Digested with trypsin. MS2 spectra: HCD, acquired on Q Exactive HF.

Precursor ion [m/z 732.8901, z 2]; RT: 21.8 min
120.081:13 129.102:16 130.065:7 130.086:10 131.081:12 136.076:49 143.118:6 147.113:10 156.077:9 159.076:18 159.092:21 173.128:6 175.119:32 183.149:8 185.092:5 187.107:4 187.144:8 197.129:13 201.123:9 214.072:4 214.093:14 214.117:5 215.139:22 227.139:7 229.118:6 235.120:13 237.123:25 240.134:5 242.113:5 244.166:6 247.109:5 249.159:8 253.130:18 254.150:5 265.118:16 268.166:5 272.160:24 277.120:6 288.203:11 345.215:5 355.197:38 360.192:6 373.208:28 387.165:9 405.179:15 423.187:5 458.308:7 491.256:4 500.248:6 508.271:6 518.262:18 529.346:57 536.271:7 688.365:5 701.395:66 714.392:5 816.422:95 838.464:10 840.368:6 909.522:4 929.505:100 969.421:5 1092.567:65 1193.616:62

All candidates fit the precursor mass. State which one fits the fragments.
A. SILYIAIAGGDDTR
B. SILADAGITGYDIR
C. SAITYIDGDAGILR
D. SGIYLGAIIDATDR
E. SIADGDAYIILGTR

C - SAITYIDGDAGILR. In terms of matched b and y ions, the counts are 2 for A, 3 for B, 13 for C, 1 for D and 4 for E.

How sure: confident, 99%
Marked peaks:
131.081: a(2)
136.076: imm. Y
159.076: b(2)
175.119: y(1)
187.144: internal-IT-28
197.129: internal-IT-18
201.123: internal-ID-28
215.139: internal-IT
229.118: internal-ID
237.123: internal-TY-28
244.166: a(3)
247.109: internal-TY-18
254.150: b(3)-18
265.118: internal-TY
272.160: b(3)
288.203: y(2)
345.215: a(4)
355.197: b(4)-18
373.208: b(4)
458.308: y(4)
518.262: b(5)-18
529.346: y(5)
536.271: b(5)
701.395: y(7)
816.422: y(8)
929.505: y(9)
1092.567: y(10)
1193.616: y(11)